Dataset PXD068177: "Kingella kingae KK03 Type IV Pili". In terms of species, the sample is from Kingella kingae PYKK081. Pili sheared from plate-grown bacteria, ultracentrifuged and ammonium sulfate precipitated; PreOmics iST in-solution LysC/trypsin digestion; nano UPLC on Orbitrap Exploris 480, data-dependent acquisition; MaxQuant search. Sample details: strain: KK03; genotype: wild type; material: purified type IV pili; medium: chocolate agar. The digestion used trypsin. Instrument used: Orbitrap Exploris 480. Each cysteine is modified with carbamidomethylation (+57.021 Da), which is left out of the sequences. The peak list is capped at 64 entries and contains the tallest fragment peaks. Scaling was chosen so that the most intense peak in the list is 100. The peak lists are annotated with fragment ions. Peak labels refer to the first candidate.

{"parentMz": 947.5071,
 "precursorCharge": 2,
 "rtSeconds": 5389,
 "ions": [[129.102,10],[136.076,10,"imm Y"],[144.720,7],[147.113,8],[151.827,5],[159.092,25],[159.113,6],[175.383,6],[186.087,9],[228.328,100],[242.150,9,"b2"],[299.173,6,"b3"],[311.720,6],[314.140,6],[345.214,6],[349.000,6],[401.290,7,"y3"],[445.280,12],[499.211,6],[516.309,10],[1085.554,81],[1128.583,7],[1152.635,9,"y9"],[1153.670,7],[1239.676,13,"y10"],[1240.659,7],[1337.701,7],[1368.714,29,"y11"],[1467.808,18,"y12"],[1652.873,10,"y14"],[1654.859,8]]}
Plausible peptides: {"LQGQVESFDQYVVLLR": 0.90}
PTMs: none
Molecular formula: C86H136N22O26
Calculated monoisotopic mass: 1892.9996 Da
Intensity explained: 24%
Bond coverage: 7 of 15
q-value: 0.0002